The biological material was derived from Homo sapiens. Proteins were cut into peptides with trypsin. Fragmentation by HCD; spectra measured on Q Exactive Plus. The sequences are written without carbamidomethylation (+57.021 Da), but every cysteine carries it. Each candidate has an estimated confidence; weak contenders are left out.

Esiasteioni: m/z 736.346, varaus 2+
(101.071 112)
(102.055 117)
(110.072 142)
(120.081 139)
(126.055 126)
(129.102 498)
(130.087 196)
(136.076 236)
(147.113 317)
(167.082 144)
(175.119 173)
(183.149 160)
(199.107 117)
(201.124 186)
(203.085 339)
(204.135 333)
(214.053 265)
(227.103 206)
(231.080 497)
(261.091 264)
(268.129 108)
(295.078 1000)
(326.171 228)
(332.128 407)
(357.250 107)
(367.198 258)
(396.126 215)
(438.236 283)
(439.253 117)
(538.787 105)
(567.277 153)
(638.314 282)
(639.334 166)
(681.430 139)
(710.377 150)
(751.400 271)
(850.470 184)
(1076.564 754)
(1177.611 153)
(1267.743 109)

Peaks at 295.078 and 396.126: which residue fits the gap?
The observed gap, 101.048, agrees with the residue mass of threonine (T), 101.048.

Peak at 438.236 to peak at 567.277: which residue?
Delta = 129.041; match: glutamate (E) (residue mass 129.043).

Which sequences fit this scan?
M(ox)M(ox)TPEVLAEAYGK, 99%

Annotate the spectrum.
147.113 y1
204.135 y2
367.198 y3
438.236 y4
567.277 y5
638.314 y6
751.400 y7
850.470 y8
1076.564 y10
538.787 y10 2+
1177.611 y11
295.078 b2
396.126 b3
129.102 y1-H2O
130.087 y1-NH3
231.080 b2-CH4SO
332.128 b3-CH4SO
199.107 internal-TP
227.103 internal-PE
326.171 internal-PEV
439.253 internal-PEVL
639.334 internal-PEVLAE
102.055 immonium E
136.076 immonium Y

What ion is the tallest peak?
mz=295.078; ion=b2; description=the first 2 residues (MM), charge 1+

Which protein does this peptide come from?
5'-nucleotidase domain-containing protein 1 (NT5DC1, Q5TFE4), residues 93 to 105.

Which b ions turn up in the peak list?
b2 and b3.